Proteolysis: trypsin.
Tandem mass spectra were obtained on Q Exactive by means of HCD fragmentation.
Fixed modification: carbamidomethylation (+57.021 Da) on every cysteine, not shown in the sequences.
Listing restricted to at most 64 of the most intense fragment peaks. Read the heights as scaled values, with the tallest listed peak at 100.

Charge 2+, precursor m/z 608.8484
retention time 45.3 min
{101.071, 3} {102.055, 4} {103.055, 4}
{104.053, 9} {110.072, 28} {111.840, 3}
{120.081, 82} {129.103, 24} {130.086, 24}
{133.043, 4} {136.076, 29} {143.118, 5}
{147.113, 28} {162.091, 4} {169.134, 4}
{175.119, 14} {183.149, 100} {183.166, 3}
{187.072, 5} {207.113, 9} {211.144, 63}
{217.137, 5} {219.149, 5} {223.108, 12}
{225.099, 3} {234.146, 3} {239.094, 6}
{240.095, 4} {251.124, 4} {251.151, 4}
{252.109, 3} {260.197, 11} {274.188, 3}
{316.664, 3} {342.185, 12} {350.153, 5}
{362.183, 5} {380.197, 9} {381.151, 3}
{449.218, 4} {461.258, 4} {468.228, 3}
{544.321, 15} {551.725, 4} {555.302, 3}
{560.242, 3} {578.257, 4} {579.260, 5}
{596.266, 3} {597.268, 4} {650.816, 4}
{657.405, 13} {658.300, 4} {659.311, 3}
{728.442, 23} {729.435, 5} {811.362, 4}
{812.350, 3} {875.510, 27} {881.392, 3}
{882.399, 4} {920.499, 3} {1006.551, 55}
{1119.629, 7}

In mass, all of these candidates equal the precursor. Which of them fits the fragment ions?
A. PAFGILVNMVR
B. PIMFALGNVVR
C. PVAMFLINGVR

B - PIMFALGNVVR.

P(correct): 99%
Peak labels: 175.119 y1; 274.188 y2; 544.321 y5; 657.405 y6; 728.442 y7; 875.510 y8; 1006.551 y9; 1119.629 y10; 211.144 b2; 342.185 b3; 183.149 a2; 350.153 internal MFA; 104.053 Imm-M; 120.081 Imm-F